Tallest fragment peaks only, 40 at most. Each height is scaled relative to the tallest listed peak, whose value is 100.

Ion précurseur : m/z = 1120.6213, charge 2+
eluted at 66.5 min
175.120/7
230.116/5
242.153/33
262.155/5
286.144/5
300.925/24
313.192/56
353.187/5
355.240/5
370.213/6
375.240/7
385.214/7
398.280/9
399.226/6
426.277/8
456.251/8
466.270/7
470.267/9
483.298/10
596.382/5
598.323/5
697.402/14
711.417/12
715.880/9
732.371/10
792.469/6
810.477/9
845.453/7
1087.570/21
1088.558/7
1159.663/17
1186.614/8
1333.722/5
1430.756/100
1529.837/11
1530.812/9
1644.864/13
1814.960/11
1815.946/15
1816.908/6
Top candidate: LQAIGLDVPFVNQLQNDLSR [confident]
Elemental formula: C99H162N28O31
Calculated monoisotopic mass: 2239.1961 Da
Error: +14.3 ppm
Bonds covered: 15 of 19
Organism: Brochothrix thermosphacta
Order taken from the database: L1-Q2, N12-Q13, Q15-D17
Ion assignments:
- y12, 1430.76
- b3, 313.19
- b2, 242.15
- y9, 1087.57
- y14, 1644.86
- b7, 711.42
- y13, 1529.84
- y16, 1814.96
- y6, 732.37
- b5, 483.30
- y12(2+), 715.88
- a4, 398.28
- b8, 810.48
- b4, 426.28
- y10, 1186.61
- y7, 845.45
- y3, 375.24
- y1, 175.12
- int GLDV, 385.21
- b5-17, 466.27
- int QLQ, 370.21
- b8-18, 792.47
- int IGLD, 399.23
- b6, 596.38
- int GLD, 286.14
- y2, 262.16
- int AIGL, 355.24
- y11, 1333.72

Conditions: The enzyme used for digestion was trypsin. Instrument: Q Exactive HF-X (fragmentation by HCD).